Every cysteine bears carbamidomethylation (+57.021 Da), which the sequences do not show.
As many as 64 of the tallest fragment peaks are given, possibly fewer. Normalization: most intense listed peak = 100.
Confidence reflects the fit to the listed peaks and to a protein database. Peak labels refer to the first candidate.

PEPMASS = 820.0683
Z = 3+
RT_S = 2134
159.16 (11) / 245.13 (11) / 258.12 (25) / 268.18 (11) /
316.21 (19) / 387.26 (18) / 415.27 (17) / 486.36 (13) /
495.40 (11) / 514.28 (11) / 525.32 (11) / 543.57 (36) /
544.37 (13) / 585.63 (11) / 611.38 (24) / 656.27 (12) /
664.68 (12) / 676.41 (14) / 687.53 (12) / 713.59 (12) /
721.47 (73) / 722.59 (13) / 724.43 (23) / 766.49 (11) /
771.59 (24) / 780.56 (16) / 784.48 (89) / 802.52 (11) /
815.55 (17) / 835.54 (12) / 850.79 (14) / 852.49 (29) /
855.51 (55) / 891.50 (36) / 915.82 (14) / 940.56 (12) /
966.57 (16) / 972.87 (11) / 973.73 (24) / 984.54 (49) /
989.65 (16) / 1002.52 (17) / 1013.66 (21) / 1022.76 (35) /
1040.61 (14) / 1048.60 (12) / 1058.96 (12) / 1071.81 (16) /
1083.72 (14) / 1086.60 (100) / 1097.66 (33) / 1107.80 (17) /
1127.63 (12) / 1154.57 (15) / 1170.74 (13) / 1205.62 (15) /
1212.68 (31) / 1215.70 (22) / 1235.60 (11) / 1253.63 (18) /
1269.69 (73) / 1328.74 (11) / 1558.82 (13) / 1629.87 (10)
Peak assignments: nothing assigned
Putative peptide: unknown
Observed mass: 2457.183 Da

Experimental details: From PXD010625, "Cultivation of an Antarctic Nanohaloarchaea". Conditions of this sample: run type: fraction series; organism: Candidatus Nanohaloarchaeum antarcticus with Halorubrum lacusprofundi (enrichment co-culture); material: cells (whole cell protein extract); extract: SDS-PAGE gel slice, in-gel trypsin digest; fraction: gel slice 95-175 kDa. Proteolytic enzyme: trypsin. The instrument was Orbitrap Fusion Lumos. MS2 resolution: low (0.5 m/z tolerance).